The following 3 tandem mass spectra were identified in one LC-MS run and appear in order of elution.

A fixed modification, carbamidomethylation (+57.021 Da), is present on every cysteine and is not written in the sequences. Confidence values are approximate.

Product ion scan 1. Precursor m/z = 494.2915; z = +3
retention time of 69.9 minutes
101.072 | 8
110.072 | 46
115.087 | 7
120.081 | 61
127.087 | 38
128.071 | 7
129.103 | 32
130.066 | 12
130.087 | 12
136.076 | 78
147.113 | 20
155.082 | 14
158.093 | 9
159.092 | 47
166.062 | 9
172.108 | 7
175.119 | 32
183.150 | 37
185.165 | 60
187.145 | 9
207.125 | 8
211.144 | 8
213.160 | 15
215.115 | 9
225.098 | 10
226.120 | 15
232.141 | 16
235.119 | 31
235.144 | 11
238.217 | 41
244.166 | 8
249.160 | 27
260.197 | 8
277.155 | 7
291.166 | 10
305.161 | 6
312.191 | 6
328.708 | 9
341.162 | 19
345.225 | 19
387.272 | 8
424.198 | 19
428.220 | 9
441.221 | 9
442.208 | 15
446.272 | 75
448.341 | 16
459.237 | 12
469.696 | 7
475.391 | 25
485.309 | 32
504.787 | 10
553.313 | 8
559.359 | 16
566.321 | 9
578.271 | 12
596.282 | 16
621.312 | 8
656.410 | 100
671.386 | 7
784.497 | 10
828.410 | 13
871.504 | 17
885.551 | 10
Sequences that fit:
* [Carbamyl]-LVPGWTKPITIGR (secure)
Observed mass: 1479.853 Da
Matched peaks:
175.119,y1
232.141,y2
345.225,y3
446.272,y4
559.359,y5
656.410,y6
328.708,y6^2
885.551,y8
158.093,y1-NH3
215.115,y2-NH3
129.103,a1
312.191,internal-PIT
341.162,internal-PGW
442.208,internal-PGWT
159.092,imm W

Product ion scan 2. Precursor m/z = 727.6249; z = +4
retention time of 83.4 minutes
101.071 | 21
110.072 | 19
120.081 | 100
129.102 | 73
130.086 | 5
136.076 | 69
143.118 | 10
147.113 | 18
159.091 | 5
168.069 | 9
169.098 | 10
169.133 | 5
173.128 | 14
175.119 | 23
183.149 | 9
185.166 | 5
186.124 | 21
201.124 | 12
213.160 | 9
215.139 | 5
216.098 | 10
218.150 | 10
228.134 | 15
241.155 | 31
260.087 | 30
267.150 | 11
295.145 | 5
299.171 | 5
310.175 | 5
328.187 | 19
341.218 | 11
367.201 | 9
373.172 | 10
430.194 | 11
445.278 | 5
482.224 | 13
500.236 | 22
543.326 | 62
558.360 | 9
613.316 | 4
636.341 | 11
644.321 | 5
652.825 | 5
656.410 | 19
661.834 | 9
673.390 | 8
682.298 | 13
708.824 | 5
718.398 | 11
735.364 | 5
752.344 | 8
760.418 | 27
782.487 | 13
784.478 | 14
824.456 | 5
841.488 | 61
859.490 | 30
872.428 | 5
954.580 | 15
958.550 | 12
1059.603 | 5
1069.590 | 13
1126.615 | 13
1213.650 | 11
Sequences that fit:
* GKPVYHFFGTSTFSQYTVVSDINLAK picked at isotope +1 (probable)
Observed mass: 2906.470 Da (M+1 peak)
Matched peaks:
147.113,y1
218.150,y2
445.278,y4
558.360,y5
673.390,y6
760.418,y7
859.490,y8
958.550,y9
1059.603,y10
186.124,b2
661.834,b12^2
735.364,b13^2
129.102,y1-H2O
130.086,y1-NH3
201.124,y2-NH3
841.488,y8-H2O
169.098,b2-NH3
652.825,b12-H2O^2
216.098,internal-SQ
228.134,internal-IN
267.150,internal-FF-CO
295.145,internal-FF
299.171,internal-NLA
341.218,internal-INL
430.194,internal-SDIN
644.321,internal-PVYHF
101.071,imm Q
110.072,imm H
120.081,imm F
136.076,imm Y

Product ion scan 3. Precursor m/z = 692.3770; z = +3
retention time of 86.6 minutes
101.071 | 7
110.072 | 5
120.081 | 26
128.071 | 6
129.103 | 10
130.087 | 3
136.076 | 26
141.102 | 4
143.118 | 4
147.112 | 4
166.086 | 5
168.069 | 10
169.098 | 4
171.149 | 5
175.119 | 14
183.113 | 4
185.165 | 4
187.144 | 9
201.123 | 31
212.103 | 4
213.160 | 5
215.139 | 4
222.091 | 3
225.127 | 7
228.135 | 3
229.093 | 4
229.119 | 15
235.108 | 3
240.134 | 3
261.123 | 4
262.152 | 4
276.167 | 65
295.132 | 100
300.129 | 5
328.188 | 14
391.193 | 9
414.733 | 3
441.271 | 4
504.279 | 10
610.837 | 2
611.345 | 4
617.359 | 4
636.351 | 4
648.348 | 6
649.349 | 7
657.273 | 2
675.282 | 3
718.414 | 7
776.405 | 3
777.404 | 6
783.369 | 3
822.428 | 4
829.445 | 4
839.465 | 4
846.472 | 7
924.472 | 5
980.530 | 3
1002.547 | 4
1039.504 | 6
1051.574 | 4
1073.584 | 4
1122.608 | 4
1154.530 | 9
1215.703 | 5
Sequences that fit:
* LDVLVNNAYAGVQTILN[Deamidated]TR (secure)
Observed mass: 2074.109 Da
Matched peaks:
175.119,y1
276.167,y2
391.193,y3
504.279,y4
617.359,y5
718.414,y6
846.472,y7
229.119,b2
328.188,b3
441.271,b4
839.465,b8
829.445,y7-NH3
414.733,y7-H2O^2
822.428,b8-NH3
201.123,a2
185.165,internal-VL-CO
187.144,internal-TI-CO
213.160,internal-VL
215.139,internal-TI
228.135,internal-VQ
229.093,internal-NN
235.108,internal-AY
300.129,internal-NNA
101.071,imm Q
136.076,imm Y

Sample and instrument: organism=Homo sapiens. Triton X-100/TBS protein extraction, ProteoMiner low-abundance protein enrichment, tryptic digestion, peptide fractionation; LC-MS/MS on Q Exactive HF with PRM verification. Conditions of this sample: material: liver tissue; method: LC-MS/MS, Q Exactive HF. Enzymatic digestion was performed using trypsin. Dissociation method: HCD.